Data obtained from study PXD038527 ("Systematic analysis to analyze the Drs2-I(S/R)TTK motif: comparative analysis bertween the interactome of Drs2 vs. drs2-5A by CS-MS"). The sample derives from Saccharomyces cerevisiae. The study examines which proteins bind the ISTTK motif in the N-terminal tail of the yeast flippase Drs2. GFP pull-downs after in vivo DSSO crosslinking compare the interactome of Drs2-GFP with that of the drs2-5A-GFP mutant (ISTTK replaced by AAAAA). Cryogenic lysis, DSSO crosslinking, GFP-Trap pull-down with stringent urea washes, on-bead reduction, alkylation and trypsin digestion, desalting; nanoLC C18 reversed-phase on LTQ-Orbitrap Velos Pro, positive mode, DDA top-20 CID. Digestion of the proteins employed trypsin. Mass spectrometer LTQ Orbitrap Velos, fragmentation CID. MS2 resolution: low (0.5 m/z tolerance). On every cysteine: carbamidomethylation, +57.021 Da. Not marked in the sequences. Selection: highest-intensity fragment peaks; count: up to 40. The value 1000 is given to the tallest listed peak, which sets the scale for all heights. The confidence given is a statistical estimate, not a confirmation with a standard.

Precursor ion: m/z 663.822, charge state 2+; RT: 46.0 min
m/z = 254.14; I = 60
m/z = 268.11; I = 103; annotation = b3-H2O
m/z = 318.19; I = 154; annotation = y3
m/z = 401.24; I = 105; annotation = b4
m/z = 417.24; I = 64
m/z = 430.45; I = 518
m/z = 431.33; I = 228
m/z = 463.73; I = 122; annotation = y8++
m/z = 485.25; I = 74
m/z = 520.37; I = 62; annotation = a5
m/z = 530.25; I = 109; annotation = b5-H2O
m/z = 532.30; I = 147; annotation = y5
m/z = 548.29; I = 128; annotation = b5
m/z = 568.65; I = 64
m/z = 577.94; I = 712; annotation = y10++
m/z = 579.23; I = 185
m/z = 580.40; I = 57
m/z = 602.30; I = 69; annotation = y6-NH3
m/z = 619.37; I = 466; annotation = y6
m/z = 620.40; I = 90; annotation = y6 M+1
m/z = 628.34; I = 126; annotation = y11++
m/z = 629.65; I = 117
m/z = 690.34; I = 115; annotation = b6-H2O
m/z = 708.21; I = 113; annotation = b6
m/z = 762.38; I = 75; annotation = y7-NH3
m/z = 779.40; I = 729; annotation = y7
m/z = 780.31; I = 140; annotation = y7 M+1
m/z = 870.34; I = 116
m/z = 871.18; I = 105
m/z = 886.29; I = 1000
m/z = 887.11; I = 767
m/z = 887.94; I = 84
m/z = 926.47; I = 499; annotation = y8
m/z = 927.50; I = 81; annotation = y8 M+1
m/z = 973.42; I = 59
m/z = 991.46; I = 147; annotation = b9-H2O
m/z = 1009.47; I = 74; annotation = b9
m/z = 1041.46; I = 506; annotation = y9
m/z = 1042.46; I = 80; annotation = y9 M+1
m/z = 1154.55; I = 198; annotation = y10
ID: ATLDFCSTLGNK
Estimated confidence: 99%
Lower-ranked matches: none close
Modified residues: only the fixed ones; Intensity explained: 60%; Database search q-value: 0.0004; Protein: Rho-GTPase-activating protein RGD2 (RGD2, P43556); Stretches of unproven order: T8-L9, G10-K12